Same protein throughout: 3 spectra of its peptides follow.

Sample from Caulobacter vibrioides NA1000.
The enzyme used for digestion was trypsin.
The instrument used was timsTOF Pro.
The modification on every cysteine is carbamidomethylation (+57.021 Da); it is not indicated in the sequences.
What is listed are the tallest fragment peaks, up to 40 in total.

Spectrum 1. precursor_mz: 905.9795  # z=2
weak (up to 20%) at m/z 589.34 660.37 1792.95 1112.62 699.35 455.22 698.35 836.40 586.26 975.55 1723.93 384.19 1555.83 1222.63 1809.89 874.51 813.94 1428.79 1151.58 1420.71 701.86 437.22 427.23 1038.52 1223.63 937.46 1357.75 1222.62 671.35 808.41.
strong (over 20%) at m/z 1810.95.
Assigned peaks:
- 589.34: y5
- 660.37: y6
- 874.51: y8
- 975.55: y9
- 1112.62: y10
- 1555.83: y15
- 813.94: y16++
- 1723.93: y17
- 384.19: b5
- 455.22: b6
- 586.26: b7
- 699.35: b8
- 836.40: b9
- 937.46: b10
- 1151.58: b12
- 1222.62: b13
- 1420.71: b15
- 437.22: b6-H2O
- 701.86: b15-H2O++
- 427.23: a6
- 671.35: a8
- 808.41: a9
- 1810.95: parent
- 1223.63: b13 iso1
Candidate peptides:
1. SPAGAAMLHTTIAPTMLK	confident

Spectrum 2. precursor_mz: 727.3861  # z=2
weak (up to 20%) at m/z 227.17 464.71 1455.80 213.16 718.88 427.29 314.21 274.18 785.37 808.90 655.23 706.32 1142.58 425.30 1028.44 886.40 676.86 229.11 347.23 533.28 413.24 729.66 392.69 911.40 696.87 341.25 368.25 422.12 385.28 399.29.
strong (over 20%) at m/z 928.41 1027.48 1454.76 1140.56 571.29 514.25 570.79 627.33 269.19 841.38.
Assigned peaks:
- 274.18: y2
- 392.69: y6++
- 841.38: y7
- 928.41: y8
- 464.71: y8++
- 1027.48: y9
- 514.25: y9++
- 1140.56: y10
- 570.79: y10++
- 627.33: y11++
- 676.86: y12++
- 314.21: b3
- 427.29: b4
- 911.40: y8-NH3
- 399.29: a4
- 718.88: parent-NH3++
- 213.16: internal-VI
- 571.29: y10++ iso1
Candidate peptides:
1. TVIIVSGHDEEVR	confident

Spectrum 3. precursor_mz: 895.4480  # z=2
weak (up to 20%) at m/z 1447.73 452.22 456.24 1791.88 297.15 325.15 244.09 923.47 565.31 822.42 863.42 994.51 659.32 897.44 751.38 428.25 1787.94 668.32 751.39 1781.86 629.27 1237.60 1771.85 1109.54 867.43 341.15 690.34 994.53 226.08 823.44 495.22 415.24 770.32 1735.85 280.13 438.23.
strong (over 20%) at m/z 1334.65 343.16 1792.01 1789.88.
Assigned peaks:
- 452.22: y3
- 565.31: y4
- 751.39: y5
- 822.42: y6
- 923.47: y7
- 994.51: y8
- 1109.54: y9
- 1237.60: y10
- 1334.65: y11
- 1447.73: y12
- 244.09: b2
- 343.16: b3
- 456.24: b4
- 867.43: b8
- 659.32: y11-NH3++
- 226.08: b2-H2O
- 325.15: b3-H2O
- 438.23: b4-H2O
- 428.25: a4
- 1789.88: parent
- 341.15: internal-PQD
Candidate peptides:
1. ENVLPQDATAWINYR	confident

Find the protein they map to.
Carboxypeptidase S (CCNA_00773, A0A0H3C6J6).

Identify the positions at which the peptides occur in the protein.
TVIIVSGHDEEVR (186-198), SPAGAAMLHTTIAPTMLK (330-347), ENVLPQDATAWINYR (352-366).

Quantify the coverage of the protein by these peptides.
46 of its 492 residues (9%).